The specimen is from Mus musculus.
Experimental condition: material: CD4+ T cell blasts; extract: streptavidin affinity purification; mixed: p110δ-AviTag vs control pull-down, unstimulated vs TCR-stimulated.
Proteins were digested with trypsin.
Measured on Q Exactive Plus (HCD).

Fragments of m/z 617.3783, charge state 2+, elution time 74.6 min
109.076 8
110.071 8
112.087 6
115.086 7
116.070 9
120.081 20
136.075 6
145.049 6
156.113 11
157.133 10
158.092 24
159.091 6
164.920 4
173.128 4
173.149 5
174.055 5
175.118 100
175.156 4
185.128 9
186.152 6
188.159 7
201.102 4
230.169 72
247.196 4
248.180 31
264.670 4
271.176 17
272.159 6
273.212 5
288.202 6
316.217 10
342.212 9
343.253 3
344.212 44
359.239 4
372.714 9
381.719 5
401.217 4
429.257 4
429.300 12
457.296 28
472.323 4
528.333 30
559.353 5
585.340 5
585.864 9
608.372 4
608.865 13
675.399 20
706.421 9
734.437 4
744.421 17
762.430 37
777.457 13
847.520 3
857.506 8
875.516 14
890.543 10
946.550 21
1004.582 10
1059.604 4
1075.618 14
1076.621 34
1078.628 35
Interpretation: [TMT6plex]-NLAFSLALR (99%)
Modified residues: a TMT 6/10/11-plex tag on the N-terminus
Elemental formula: C54[13C]4H97N14[15N]O14
Calculated monoisotopic mass: 1232.7444 Da
Share of listed intensity explained: 68%
Bond coverage: 8 of 8
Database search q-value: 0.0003
Protein: Integrator complex subunit 1 (Ints1, Q6P4S8)
Protein's organism: Mus musculus
Measured neutral mass: 1232.742 Da
Peak annotations:
109.076 8 unassigned
110.071 8 unassigned
112.087 6 immonium R-NH3
115.086 7 unassigned
116.070 9 unassigned
120.081 20 immonium F
136.075 6 unassigned
145.049 6 unassigned
156.113 11 unassigned
157.133 10 int(LA-CO)
158.092 24 y1-NH3+
159.091 6 unassigned
164.920 4 unassigned
173.128 4 unassigned
173.149 5 unassigned
174.055 5 unassigned
175.118 100 y1+
175.156 4 unassigned
185.128 9 int(LA)
186.152 6 unassigned
188.159 7 unassigned
201.102 4 unassigned
230.169 72 tag ion
247.196 4 unassigned
248.180 31 unassigned
264.670 4 unassigned
271.176 17 y2-NH3+
272.159 6 int(SLA)
273.212 5 unassigned
288.202 6 y2+
316.217 10 a1+
342.212 9 y3-NH3+
343.253 3 unassigned
344.212 44 b1+
359.239 4 y3+
372.714 9 unassigned
381.719 5 unassigned
401.217 4 unassigned
429.257 4 unassigned
429.300 12 a2+
457.296 28 b2+
472.323 4 y4+
528.333 30 b3+
559.353 5 y5+
585.340 5 unassigned
585.864 9 unassigned
608.372 4 prec-H2O++
608.865 13 prec-NH3++
675.399 20 b4+
706.421 9 y6+
734.437 4 a5+
744.421 17 b5-H2O+
762.430 37 b5+
777.457 13 y7+
847.520 3 a6+
857.506 8 b6-H2O+
875.516 14 b6+
890.543 10 y8+
946.550 21 b7+
1004.582 10 unassigned
1059.604 4 unassigned
1075.618 14 unassigned
1076.621 34 unassigned
1078.628 35 unassigned